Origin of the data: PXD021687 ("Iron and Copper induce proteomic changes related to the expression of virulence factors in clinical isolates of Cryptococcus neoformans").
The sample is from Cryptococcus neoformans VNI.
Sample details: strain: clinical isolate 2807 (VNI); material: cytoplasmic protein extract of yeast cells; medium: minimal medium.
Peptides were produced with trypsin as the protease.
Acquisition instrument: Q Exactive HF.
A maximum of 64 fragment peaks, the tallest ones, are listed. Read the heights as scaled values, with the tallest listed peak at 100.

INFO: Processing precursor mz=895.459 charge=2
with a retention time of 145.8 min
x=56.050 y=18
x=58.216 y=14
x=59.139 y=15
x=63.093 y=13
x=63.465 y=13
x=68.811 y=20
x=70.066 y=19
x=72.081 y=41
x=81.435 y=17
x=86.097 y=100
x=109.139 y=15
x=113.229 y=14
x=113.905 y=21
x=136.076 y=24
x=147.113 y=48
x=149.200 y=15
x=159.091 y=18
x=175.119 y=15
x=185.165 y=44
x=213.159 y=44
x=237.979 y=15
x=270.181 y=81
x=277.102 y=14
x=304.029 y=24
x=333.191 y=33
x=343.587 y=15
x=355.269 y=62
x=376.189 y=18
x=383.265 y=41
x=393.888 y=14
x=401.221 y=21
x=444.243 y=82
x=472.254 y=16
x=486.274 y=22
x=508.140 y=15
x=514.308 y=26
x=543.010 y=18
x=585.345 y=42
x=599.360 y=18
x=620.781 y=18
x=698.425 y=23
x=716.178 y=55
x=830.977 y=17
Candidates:
1. VLGIMALLDEGETDWK	confident
Mods: none; Elemental formula: C80H128N18O26S; Calculated mass: 1788.8968 Da; Share of listed intensity explained: 50%; Backbone bonds with an ion: 8 of 15
Fragment assignments:
* 72.081 = immonium V
* 86.097 = immonium L/I
* 147.113 = y1
* 159.091 = immonium W
* 185.165 = a2
* 213.159 = b2
* 270.181 = b3
* 333.191 = y2
* 355.269 = a4
* 383.265 = b4
* 514.308 = b5
* 585.345 = b6
* 698.425 = b7